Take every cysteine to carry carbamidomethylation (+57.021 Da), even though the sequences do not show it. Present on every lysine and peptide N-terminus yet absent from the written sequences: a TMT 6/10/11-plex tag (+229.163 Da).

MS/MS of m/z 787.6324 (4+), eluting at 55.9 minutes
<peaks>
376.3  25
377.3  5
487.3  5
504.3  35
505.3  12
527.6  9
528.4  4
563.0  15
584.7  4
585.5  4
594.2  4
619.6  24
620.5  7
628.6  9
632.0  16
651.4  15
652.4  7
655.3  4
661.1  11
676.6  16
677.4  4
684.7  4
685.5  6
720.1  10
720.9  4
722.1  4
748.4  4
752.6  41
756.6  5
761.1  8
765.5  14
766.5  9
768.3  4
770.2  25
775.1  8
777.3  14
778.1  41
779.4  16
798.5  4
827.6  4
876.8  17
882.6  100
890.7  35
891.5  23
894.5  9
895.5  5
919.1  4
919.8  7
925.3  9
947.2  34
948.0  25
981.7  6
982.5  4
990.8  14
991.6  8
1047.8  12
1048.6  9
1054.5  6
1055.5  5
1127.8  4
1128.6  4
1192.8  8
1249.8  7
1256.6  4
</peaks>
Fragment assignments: 376.3 = y1 | 504.3 = y2 | 651.4 = y3 | 765.5 = y4 | 894.5 = y5 | 1054.5 = y6 | 628.6 = y8++ | 563.0 = b8++ | 619.6 = b9++ | 676.6 = b10++ | 720.1 = b11++ | 777.3 = b12++ | 890.7 = b14++ | 947.2 = b15++ | 990.8 = b16++ | 1047.8 = b17++ | 1127.8 = b18++ | 487.3 = y2-NH3 | 748.4 = y4-NH3 | 779.4 = b5-NH3 | 527.6 = b7++ or y6++ | 377.3 = y1 isotope | 505.3 = y2 isotope | 652.4 = y3 isotope | 766.5 = y4 isotope | 895.5 = y5 isotope | 1055.5 = y6 isotope
Potential peptides:
1. NSVHEQEAINSDPELSNCENFQK	0.99
PTMs: only the fixed ones | Formula: C126[13C]8H209N35[15N]2O48S | Intensity explained: 45% | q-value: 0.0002 | Source protein: Spindle and kinetochore-associated protein 3 (SKA3, Q8IX90) | Protein positions: 109-131 | Precursor neutral mass: 3146.500 Da | Order not shown by the fragments: N1-A8, P13-E14

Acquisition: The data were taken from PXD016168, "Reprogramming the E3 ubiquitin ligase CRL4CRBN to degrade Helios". This sample is of Homo sapiens origin. Recorded for this sample: run type: fraction series; strain: Jurkat; material: cells; health: T-cell acute lymphoblastic leukemia cell line; time: 4 hours; tmt channels: vehicle (DMSO) x3, ALV1 1 µM, ALV2 1 µM; fraction: 4. Protease used: trypsin. Precursors were fragmented using CID; instrument: Orbitrap Fusion Lumos. Fragment masses are of low resolution, good to about 0.5 m/z.